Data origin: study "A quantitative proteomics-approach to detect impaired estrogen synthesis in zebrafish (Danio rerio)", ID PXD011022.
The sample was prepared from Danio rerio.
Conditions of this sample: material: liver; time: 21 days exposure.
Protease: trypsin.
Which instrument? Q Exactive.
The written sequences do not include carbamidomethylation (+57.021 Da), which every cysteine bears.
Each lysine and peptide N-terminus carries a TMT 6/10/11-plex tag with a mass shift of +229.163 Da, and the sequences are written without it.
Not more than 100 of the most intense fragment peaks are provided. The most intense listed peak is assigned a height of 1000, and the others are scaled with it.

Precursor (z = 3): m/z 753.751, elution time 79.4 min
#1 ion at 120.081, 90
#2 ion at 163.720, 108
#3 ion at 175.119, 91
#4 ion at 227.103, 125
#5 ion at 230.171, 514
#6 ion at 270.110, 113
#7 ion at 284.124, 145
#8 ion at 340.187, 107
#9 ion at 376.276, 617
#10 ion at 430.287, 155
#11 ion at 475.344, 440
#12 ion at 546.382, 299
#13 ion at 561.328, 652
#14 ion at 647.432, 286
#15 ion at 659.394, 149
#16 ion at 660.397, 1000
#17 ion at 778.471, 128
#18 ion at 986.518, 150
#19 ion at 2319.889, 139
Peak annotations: y1 at 376.276, y2 at 475.344, y3 at 546.382, y4 at 647.432, y5 at 778.471, b2 at 430.287, b3 at 561.328, b4 at 660.397, b8 at 986.518, int. PE at 227.103, int. PGD at 270.110, int. GPE at 284.124, int. PEL at 340.187, intact tag at 230.171
Proposed peptide: VTMVPGDGVGPELMTAVK [confident]
Chemical formula: C94[13C]8H173N21[15N]2O29S2 | Calculated monoisotopic mass: 2258.2420 Da | Bond coverage: 9 of 17 | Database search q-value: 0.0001 | Protein match: Isocitrate dehydrogenase [NAD] subunit, mitochondrial (idh3b, A0A2R8QPC9) | Protein's organism: Danio rerio | Observed mass: 2258.231 Da | Residues the ladder does not order: V1-T2, P5-G8, V9-L13